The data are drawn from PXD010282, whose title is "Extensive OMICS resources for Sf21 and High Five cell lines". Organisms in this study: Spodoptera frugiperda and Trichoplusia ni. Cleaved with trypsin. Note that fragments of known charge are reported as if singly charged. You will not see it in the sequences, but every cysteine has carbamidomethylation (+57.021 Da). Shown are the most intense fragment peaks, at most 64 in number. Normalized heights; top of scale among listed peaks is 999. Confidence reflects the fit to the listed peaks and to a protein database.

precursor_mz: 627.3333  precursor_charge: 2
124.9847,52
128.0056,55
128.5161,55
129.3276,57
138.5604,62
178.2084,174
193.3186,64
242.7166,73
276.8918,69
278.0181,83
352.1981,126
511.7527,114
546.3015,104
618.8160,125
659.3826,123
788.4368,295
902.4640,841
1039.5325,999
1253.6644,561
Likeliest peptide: TLHNEIVSQGR
Certainty: very high, 99%
Modifications: none
Formula: C52H88N18O18
Calculated mass: 1252.6524 Da
Error: -0.3 ppm
Matched intensity: 82%
Backbone bonds with an ion: 5 of 10
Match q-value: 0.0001
Protein match: Uncharacterized protein LOC113494126 isoform X1 (LOC113494126, A0A7E5VIJ3)
Location: 5621-5631
Species: Trichoplusia ni
Stretches of unproven order: T1-L2, V7-R11
What each peak is:
1039.5325  y(9)
902.4640  y(8)
1253.6644  p
788.4368  y(7)
352.1981  b(3)
618.8160  p-NH3^2
659.3826  y(6)
511.7527  y(9)-NH3^2
546.3015  y(5)